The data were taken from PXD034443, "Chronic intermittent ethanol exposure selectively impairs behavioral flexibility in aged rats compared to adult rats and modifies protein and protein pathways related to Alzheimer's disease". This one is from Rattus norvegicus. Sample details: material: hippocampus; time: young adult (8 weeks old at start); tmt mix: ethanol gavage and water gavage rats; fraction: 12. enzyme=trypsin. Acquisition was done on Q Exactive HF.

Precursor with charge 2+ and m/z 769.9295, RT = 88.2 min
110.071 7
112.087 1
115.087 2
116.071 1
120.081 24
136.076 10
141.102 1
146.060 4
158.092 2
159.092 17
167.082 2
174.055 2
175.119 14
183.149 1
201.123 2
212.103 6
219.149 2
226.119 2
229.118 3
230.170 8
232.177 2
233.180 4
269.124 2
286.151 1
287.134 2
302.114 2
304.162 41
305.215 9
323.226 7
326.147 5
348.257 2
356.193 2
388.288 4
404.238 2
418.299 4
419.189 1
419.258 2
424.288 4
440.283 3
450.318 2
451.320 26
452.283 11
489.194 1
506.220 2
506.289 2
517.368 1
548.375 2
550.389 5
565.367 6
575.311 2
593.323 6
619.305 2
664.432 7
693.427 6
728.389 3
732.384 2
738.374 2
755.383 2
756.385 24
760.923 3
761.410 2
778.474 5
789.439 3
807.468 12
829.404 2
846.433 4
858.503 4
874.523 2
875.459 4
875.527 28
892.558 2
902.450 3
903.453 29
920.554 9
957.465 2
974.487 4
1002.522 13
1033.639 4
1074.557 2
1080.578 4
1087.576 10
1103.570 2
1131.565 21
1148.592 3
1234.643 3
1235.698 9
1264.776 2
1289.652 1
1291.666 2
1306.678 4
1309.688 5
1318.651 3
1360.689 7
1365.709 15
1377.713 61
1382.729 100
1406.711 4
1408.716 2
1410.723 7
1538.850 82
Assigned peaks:
mz,ion
112.087,R-NH3 immonium
120.081,F immonium
158.092,y1-NH3
175.119,y1
286.151,y2-H2O
287.134,y2-NH3
304.162,y2
305.215,intact tag
356.193,internal LQN
419.189,y3
424.288,a1
452.283,b1
489.194,y4-NH3
506.220,y4
565.367,b2
619.305,y5
693.427,b3
732.384,y6
760.923,precursor-H2O(2+)
761.410,precursor-NH3(2+)
807.468,b4
829.404,y7-NH3
846.433,y7
892.558,a5
920.554,b5
957.465,y8-NH3
974.487,y8
1033.639,b6
1087.576,y9
1235.698,b8
1538.850,precursor
Peptide candidates:
1) (tmtpro)-FLQNLLSDER (99%)
Elemental formula: C62[13C]7H112N16[15N]2O21 | Mass error: +1.3 ppm | Matched intensity: 34% | Bond coverage: 9 of 9 | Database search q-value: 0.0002 | Protein match: Sorting nexin 25 (Snx25, A0A8I5ZS17) | Organism: Rattus norvegicus | Stretches of unproven order: none